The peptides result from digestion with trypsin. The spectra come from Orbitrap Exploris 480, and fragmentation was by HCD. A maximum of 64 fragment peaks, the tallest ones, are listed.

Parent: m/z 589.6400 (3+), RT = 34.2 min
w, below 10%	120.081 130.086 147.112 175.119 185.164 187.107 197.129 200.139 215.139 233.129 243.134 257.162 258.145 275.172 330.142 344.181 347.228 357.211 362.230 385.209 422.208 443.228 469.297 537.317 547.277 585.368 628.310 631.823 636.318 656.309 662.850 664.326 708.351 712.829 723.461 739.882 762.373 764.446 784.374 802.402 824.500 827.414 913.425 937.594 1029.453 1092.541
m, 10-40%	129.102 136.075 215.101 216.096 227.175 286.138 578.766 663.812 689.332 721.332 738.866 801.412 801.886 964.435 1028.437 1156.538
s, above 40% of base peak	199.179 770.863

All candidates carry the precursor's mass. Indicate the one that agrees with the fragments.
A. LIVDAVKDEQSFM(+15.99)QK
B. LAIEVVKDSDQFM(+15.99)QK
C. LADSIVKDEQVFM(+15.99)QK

Option A.

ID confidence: confident, 99%
Assignments: 120.08 (imm(F)), 129.10 (y1-H2O), 130.09 (y1-NH3), 147.11 (y1), 187.11 (int(VD-CO)), 199.18 (a2), 215.10 (int(VD)), 227.18 (b2), 257.16 (y2-H2O), 258.15 (y2-NH3), 275.17 (y2), 286.14 (int(VDA)), 385.21 (int(VDAV)), 422.21 (y3), 578.77 (y9^2), 628.31 (y10^2), 631.82 (y11-CH4SO^2), 656.31 (y5), 663.81 (y11^2), 712.83 (y12-NH3^2), 721.33 (y12^2), 770.86 (y13^2), 784.37 (y6), 801.89 (b14-H2O^2), 802.40 (b14-NH3^2), 827.41 (y14^2), 913.43 (y7), 964.44 (y8-CH4SO), 1028.44 (y8), 1092.54 (y9-CH4SO), 1156.54 (y9)